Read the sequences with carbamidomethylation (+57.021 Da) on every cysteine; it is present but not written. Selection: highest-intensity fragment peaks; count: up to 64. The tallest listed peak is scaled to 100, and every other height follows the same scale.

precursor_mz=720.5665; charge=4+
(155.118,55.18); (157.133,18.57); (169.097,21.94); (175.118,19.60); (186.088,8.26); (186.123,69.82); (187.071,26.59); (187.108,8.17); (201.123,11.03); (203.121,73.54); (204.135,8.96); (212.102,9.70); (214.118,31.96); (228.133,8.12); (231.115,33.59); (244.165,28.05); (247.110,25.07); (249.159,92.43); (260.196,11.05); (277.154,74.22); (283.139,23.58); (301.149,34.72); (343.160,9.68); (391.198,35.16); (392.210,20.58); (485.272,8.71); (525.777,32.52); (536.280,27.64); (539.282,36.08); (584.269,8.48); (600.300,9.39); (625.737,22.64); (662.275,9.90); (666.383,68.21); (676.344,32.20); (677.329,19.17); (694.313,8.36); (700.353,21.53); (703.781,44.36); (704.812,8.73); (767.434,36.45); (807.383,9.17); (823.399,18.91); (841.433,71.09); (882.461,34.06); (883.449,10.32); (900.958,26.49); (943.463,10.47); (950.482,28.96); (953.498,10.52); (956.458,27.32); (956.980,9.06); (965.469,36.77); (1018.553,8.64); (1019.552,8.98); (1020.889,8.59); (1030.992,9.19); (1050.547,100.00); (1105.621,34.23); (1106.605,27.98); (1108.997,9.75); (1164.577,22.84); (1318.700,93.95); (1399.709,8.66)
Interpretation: GKDALDGGEGDDHM(+15.99)LGGAGADTFHFSTGK
Estimated confidence: probable, 90%
Elemental formula: C120H179N35O46S; Calculated monoisotopic mass: 2878.2464 Da; Precursor mass error: -3.3 ppm; Share of listed intensity explained: 17%; Source protein: PaxA, putative (SPO0227, Q5LX13); Position in protein: 360-388; Protein's organism: Ruegeria pomeroyi; Residues whose order the peaks leave open: G1-K2, A4-L5, G7-A18, G19-T22, S26-T27, G28-K29
Peak identities:
(155.118,55.18) <none>; (157.133,18.57) <none>; (169.097,21.94) <b2-NH3>; (175.118,19.60) <none>; (186.088,8.26) <none>; (186.123,69.82) <b2>; (187.071,26.59) <none>; (187.108,8.17) <y2-NH3>; (201.123,11.03) <none>; (203.121,73.54) <none>; (204.135,8.96) <y2>; (212.102,9.70) <none>; (214.118,31.96) <none>; (228.133,8.12) <none>; (231.115,33.59) <none>; (244.165,28.05) <none>; (247.110,25.07) <none>; (249.159,92.43) <none>; (260.196,11.05) <none>; (277.154,74.22) <none>; (283.139,23.58) <b3-H2O>; (301.149,34.72) <b3>; (343.160,9.68) <none>; (391.198,35.16) <none>; (392.210,20.58) <y4>; (485.272,8.71) <b5>; (525.777,32.52) <none>; (536.280,27.64) <none>; (539.282,36.08) <y5>; (584.269,8.48) <y11²⁺>; (600.300,9.39) <b6>; (625.737,22.64) <none>; (662.275,9.90) <none>; (666.383,68.21) <none>; (676.344,32.20) <y6>; (677.329,19.17) <none>; (694.313,8.36) <none>; (700.353,21.53) <none>; (703.781,44.36) <none>; (704.812,8.73) <none>; (767.434,36.45) <none>; (807.383,9.17) <none>; (823.399,18.91) <y7>; (841.433,71.09) <none>; (882.461,34.06) <none>; (883.449,10.32) <none>; (900.958,26.49) <none>; (943.463,10.47) <none>; (950.482,28.96) <none>; (953.498,10.52) <none>; (956.458,27.32) <none>; (956.980,9.06) <none>; (965.469,36.77) <none>; (1018.553,8.64) <none>; (1019.552,8.98) <none>; (1020.889,8.59) <none>; (1030.992,9.19) <none>; (1050.547,100.00) <none>; (1105.621,34.23) <none>; (1106.605,27.98) <none>; (1108.997,9.75) <none>; (1164.577,22.84) <none>; (1318.700,93.95) <none>; (1399.709,8.66) <none>
Likely also present: YLNPADTPPDLPK (2+, m/z 720.87): y2 244.165, b2 277.154, b3 391.198, y6 666.383, y7 767.434, y8 882.461, y9 953.498, y10 1050.547

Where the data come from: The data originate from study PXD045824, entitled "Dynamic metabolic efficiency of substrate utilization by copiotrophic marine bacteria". Organisms in this study: Alteromonas macleodii and Ruegeria pomeroyi DSS-3. Sample details: strain: DSS-3; material: cells; medium: acetate. Digested with trypsin. The spectra were recorded on Orbitrap Fusion.